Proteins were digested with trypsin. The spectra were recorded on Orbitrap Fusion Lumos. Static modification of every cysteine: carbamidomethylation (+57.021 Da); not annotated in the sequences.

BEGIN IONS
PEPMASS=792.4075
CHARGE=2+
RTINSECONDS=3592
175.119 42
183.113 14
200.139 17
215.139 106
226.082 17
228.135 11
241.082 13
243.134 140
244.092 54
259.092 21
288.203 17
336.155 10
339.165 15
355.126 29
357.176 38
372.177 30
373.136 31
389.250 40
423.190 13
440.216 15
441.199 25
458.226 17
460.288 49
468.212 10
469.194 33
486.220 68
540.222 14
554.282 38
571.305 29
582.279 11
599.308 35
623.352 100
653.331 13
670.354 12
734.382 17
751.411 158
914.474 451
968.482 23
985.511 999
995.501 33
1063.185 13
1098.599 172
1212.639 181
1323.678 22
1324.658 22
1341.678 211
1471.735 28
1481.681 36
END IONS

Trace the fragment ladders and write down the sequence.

Precursor m/z = 792.4075, charge = 2+, neutral mass = 1582.800 Da.

Beginning at water plus a proton (19.018), read the y ions from the C-terminus:
y1 175.119: +156.101 = R
y2 288.203: +113.084 = L/I
y3 389.250: +101.047 = T
y4 460.288: +71.038 = A
y5 623.352: +163.064 = Y
y6 751.411: +128.059 = Q
y7 914.474: +163.063 = Y
y8 985.511: +71.037 = A
y9 1098.599: +113.088 = L/I
y10 1212.639: +114.040 = N
y11 1341.678: +129.039 = E
Gap from the last y ion to MH+: 242.13 = a gap (could be E + L/I, or K + N, in either order)

In the b series, reading runs from the N-terminus and begins at a proton (1.007):
b2 243.134: +242.127 = a gap (could be E + L/I, or K + N, in either order)
b3 372.177: +129.043 = E
b4 486.220: +114.043 = N
b5 599.308: +113.088 = L/I

Sequence with mass gaps: [gap 242.127]ENLAYQYATLR. Mass does not tell L from I, so L stands for either.

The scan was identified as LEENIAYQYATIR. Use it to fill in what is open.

LE accounts for the 242.127 gap (calc. 242.127).
Calculated mass 1582.799 Da; observed 1582.800 Da.

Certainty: 0.99
Identified fragments: {"985.511": "y8", "914.474": "y7", "1341.678": "y11", "1212.639": "y10", "1098.599": "y9", "751.411": "y6", "243.134": "b2", "215.139": "a2", "623.352": "y5", "486.220": "b4", "244.092": "internal-EN", "460.288": "y4", "175.119": "y1", "389.250": "y3", "357.176": "internal-ENI", "599.308": "b5", "469.194": "b4-NH3", "373.136": "internal-EEN", "372.177": "b3", "355.126": "internal-EEN-H2O", "571.305": "a5", "968.482": "y8-NH3", "1323.678": "y11-H2O", "1324.658": "y11-NH3", "259.092": "internal-EE", "226.082": "internal-EN-H2O", "288.203": "y2", "200.139": "internal-NI-CO", "734.382": "y6-NH3", "458.226": "a4", "339.165": "internal-ENI-H2O", "241.082": "internal-EE-H2O", "228.135": "internal-NI", "582.279": "b5-NH3", "468.212": "b4-H2O", "336.155": "internal-YAT"}